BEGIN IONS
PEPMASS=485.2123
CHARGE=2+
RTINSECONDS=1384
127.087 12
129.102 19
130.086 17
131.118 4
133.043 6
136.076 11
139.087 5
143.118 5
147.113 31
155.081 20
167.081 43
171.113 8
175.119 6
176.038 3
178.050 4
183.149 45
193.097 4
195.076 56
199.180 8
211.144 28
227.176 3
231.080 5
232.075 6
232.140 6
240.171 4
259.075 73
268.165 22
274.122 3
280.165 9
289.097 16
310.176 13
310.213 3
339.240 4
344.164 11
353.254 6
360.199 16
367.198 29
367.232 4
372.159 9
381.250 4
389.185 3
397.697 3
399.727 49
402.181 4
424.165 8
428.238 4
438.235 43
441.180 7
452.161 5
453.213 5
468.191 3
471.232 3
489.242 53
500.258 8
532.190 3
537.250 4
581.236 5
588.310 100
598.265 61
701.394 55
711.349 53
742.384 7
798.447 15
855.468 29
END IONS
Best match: [-17.0265]-QM[+15.9949]IC[+57.0215]AGYK
Chance of being right: 99%
Modifications: cyclisation to pyroglutamate on the N-terminus, oxidation on M2 and carbamidomethylation on C4
Molecular formula: C41H64N10O13S2
Theoretical neutral mass: 968.4096 Da
Intensity explained: 43%
Backbone bonds with an ion: 6 of 7
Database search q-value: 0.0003
Protein: Plasma kallikrein (Klkb1, P26262)
Position in protein: 560-567
Protein's organism: Mus musculus
Annotated peaks: y1 = 147.113, y2 = 310.176, y3 = 367.198, y4 = 438.235, y5 = 598.265, y6 = 711.349, b2 = 259.075, b3 = 372.159, b4 = 532.190, y1-H2O = 129.102, y1-NH3 = 130.086, y5-NH3 = 581.236, b2-CH4SO = 195.076, b4-CH4SO = 468.191, a2 = 231.080, a3 = 344.164, precursor-CH4SO^2 = 453.213, int C[+57.0215]AG = 289.097, int IC[+57.0215]AG = 402.181, int C[+57.0215]AGY = 452.161, C(cam) immonium = 133.043, Y immonium = 136.076

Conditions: The specimen is from Mus musculus. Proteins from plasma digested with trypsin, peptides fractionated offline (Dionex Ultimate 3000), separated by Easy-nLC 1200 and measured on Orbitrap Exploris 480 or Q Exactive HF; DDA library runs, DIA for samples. Experimental condition: material: blood plasma. Peptides were generated by digestion with trypsin. Dissociation method: HCD.